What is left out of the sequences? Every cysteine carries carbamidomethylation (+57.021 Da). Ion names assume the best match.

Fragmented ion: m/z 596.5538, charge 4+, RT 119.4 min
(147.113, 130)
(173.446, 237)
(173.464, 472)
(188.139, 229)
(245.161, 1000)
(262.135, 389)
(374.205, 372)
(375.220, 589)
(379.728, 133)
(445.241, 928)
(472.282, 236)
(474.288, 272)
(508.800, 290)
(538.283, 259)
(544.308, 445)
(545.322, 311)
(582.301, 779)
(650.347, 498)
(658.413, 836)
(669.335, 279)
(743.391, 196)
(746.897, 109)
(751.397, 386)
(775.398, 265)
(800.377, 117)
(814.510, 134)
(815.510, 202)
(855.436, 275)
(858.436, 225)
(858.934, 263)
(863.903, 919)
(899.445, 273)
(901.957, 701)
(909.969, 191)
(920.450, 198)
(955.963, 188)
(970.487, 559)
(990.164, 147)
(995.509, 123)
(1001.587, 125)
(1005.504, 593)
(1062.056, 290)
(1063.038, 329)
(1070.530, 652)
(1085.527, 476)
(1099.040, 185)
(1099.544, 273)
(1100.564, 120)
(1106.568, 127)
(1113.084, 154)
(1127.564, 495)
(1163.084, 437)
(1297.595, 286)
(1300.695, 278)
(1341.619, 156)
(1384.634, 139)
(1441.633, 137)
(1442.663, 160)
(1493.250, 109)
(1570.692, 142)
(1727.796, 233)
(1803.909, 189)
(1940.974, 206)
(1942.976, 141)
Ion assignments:
147.113 y1 +K
262.135 z2 +MK
375.220 z3 +L
474.288 z4 +V
545.322 z5 +A
658.413 z6 +L
814.510 z7 +R
472.282 z8++ +E
544.308 z10++ +SG
650.347 z12++ +DP
743.391 z13++ +W
858.436 z15++ +MV
901.957 z16++ +S
970.487 z17++ +H
1070.530 z19++ +EA
1099.040 z20++ +G
188.139 c2 +LG
245.161 c3 +G
374.205 c4 +E
445.241 c5 +A
582.301 c6 +H
669.335 c7 +S
800.377 c8 +M
899.445 c9 +V
1085.527 c10 +W
1297.595 c12 +DP
1384.634 c13 +S
1570.692 c15 +GE
863.903 c16++ +R
920.450 c17++ +L
955.963 c18++ +A
1005.504 c19++ +V
1062.056 c20++ +L
1127.564 c21++ +M
1001.587 z9+H
1300.695 z12+H
1803.909 z16+H
1940.974 z17+H
858.934 z15++ isotope
1099.544 z20++ isotope
Shortlist:
1. LGGEAHSMVWDPSGERLAVLMK	confident
Mods: none
Formula: C104H167N29O31S2
Mass error: +1.5 ppm
Explained intensity: 75%
Bond coverage: 19 of 21
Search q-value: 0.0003
Protein match: Aladin (Aaas, P58742)
Protein positions: 395-416
Species: Mus musculus

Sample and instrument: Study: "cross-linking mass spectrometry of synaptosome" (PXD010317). The material is from Mus musculus. Recorded for this sample: run type: fraction series; strain: C57BL/6; material: cerebellum; extract: synaptosome fraction; treatment: DSSO cross-linking; fraction: SCX fraction 18. Proteins were proteolysed with trypsin. Peptides were fragmented with ETD and the spectra were recorded on LTQ Orbitrap Elite.